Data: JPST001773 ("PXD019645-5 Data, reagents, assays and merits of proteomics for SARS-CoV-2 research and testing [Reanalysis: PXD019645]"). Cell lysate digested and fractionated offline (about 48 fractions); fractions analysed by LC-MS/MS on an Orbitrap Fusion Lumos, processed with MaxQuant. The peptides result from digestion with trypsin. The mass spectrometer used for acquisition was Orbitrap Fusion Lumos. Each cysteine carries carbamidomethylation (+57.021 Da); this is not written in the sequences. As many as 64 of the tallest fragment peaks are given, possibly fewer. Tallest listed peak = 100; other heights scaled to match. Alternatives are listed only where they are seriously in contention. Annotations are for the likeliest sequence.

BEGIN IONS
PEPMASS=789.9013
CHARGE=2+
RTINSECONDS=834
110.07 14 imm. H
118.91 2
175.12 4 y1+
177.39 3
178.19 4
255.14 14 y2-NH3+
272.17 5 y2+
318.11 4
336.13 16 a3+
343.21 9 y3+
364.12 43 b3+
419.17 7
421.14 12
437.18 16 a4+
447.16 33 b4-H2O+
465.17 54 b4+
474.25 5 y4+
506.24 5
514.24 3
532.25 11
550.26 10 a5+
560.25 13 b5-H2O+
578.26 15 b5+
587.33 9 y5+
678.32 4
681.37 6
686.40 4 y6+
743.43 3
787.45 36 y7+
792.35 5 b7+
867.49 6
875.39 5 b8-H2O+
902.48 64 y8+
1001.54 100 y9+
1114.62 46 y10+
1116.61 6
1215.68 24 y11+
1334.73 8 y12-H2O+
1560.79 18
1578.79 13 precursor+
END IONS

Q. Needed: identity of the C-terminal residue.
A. Arginine [R].

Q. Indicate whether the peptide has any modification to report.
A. Yes. On the peptide: cyclisation to pyroglutamate on the N-terminus.

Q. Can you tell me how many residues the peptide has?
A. It has 14 residues.

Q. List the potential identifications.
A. (pyro)-QDHTIVDTVLMAPR
How sure: high
Lower-ranked matches: nothing close

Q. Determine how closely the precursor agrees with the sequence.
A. Using the theoretical m/z of 789.9009, one obtains an error of +0.6 ppm.

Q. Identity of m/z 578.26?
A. At m/z 578.26 the ion is b5+, which denotes the first 5 residues (QDHTI), charge 1+.

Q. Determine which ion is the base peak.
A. For m/z 1001.54, the assignment is y9+: the last 9 residues (VDTVLMAPR), charge 1+.

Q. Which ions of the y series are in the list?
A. y1, y2, y3, y4, y5, y6, y7, y8, y9, y10 and y11.